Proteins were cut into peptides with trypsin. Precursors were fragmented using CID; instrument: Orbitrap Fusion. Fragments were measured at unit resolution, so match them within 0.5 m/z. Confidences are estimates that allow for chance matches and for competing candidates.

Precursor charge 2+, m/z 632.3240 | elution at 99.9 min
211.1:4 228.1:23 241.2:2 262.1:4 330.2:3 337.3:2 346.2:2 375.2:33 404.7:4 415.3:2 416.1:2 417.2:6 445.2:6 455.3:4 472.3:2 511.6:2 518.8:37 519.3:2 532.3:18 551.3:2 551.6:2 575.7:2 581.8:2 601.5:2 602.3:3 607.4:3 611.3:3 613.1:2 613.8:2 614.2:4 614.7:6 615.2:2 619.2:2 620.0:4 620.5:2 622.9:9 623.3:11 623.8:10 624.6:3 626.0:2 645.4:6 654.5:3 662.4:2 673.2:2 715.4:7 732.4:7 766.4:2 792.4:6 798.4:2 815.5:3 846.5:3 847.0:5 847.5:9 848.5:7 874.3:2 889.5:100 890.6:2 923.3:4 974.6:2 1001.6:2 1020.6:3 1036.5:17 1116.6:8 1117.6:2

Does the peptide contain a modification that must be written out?
No modifications to list.

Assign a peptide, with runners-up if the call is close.
LNFPFIDANGR [near certain, 99%]

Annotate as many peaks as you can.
{"211.1": "b2-NH3", "228.1": "b2", "346.2": "y3", "375.2": "b3", "417.2": "y4", "445.2": "y8^2+", "455.3": "b4-NH3", "472.3": "b4", "518.8": "y9^2+", "532.3": "y5", "602.3": "b5-NH3", "623.3": "precursor-H2O^2+", "645.4": "y6", "715.4": "b6-NH3", "732.4": "b6", "792.4": "y7", "847.5": "b7", "889.5": "y8", "890.6": "y8 13C", "1036.5": "y9"}

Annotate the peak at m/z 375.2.
Peak m/z 375.2 -> b3: the first 3 residues (LNF), charge 1+.

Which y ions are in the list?
y3, y4, y5, y6, y7, y8 and y9.

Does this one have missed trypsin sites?
The peptide contains none.

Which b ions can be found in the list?
b2, b3, b4, b6 and b7.